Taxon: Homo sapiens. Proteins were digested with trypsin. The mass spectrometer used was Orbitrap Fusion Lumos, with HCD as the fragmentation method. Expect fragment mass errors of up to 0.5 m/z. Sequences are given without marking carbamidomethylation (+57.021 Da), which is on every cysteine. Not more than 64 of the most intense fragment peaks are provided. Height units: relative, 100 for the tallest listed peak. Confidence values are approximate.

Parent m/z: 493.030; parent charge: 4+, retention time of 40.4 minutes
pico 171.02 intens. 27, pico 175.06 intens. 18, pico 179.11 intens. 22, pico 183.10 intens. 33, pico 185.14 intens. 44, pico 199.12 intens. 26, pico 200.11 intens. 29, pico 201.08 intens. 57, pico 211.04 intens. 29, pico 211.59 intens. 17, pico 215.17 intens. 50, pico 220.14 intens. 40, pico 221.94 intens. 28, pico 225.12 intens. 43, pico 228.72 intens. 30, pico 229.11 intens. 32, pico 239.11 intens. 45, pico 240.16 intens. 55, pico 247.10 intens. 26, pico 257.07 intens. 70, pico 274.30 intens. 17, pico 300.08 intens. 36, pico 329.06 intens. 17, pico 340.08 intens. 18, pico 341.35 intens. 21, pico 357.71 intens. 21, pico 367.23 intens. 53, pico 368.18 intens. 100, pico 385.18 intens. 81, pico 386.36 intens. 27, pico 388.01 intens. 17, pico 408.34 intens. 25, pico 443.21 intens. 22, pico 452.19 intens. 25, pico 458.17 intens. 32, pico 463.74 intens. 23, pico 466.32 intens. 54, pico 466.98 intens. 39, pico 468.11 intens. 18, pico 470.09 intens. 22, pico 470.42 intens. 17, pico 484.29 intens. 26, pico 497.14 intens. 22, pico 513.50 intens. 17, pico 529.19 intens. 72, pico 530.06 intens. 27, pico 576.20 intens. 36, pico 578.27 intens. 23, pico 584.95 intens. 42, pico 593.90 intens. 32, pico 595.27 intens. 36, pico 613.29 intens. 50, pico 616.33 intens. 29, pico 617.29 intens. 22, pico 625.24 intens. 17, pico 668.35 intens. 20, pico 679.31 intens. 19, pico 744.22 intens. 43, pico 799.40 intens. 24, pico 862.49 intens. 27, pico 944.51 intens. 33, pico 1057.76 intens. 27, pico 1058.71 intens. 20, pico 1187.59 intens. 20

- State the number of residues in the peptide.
  A total of 17 residues.

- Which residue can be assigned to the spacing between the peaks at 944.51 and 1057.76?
  Between the peaks lies a gap of 113.25, matching leucine or isoleucine (L/I), for which the residue mass is 113.08.

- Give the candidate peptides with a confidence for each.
  QQQVEAVELEAKEVLKK 0.99

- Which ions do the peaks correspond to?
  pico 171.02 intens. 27 [none], pico 175.06 intens. 18 [none], pico 179.11 intens. 22 [none], pico 183.10 intens. 33 [none], pico 185.14 intens. 44 [none], pico 199.12 intens. 26 [none], pico 200.11 intens. 29 [none], pico 201.08 intens. 57 [none], pico 211.04 intens. 29 [none], pico 211.59 intens. 17 [none], pico 215.17 intens. 50 [none], pico 220.14 intens. 40 [none], pico 221.94 intens. 28 [none], pico 225.12 intens. 43 [none], pico 228.72 intens. 30 [none], pico 229.11 intens. 32 [a2], pico 239.11 intens. 45 [b2-H2O], pico 240.16 intens. 55 [none], pico 247.10 intens. 26 [none], pico 257.07 intens. 70 [b2], pico 274.30 intens. 17 [none], pico 300.08 intens. 36 [none], pico 329.06 intens. 17 [none], pico 340.08 intens. 18 [none], pico 341.35 intens. 21 [none], pico 357.71 intens. 21 [none], pico 367.23 intens. 53 [none], pico 368.18 intens. 100 [none], pico 385.18 intens. 81 [b3], pico 386.36 intens. 27 [b3 iso1], pico 388.01 intens. 17 [none], pico 408.34 intens. 25 [y7(2+)], pico 443.21 intens. 22 [none], pico 452.19 intens. 25 [none], pico 458.17 intens. 32 [none], pico 463.74 intens. 23 [y8-H2O(2+)], pico 466.32 intens. 54 [none], pico 466.98 intens. 39 [none], pico 468.11 intens. 18 [none], pico 470.09 intens. 22 [none], pico 470.42 intens. 17 [none], pico 484.29 intens. 26 [b4], pico 497.14 intens. 22 [none], pico 513.50 intens. 17 [b9(2+)], pico 529.19 intens. 72 [y9(2+) or y14(3+)], pico 530.06 intens. 27 [none], pico 576.20 intens. 36 [none], pico 578.27 intens. 23 [b10(2+)], pico 584.95 intens. 42 [none], pico 593.90 intens. 32 [y10(2+)], pico 595.27 intens. 36 [b5-H2O], pico 613.29 intens. 50 [b5 or b11(2+)], pico 616.33 intens. 29 [y5], pico 617.29 intens. 22 [none], pico 625.24 intens. 17 [none], pico 668.35 intens. 20 [b12-H2O(2+)], pico 679.31 intens. 19 [y12(2+)], pico 744.22 intens. 43 [none], pico 799.40 intens. 24 [none], pico 862.49 intens. 27 [none], pico 944.51 intens. 33 [y8], pico 1057.76 intens. 27 [y9], pico 1058.71 intens. 20 [y9 iso1], pico 1187.59 intens. 20 [none]

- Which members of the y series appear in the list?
  y5, y7, y8, y9, y10 and y12.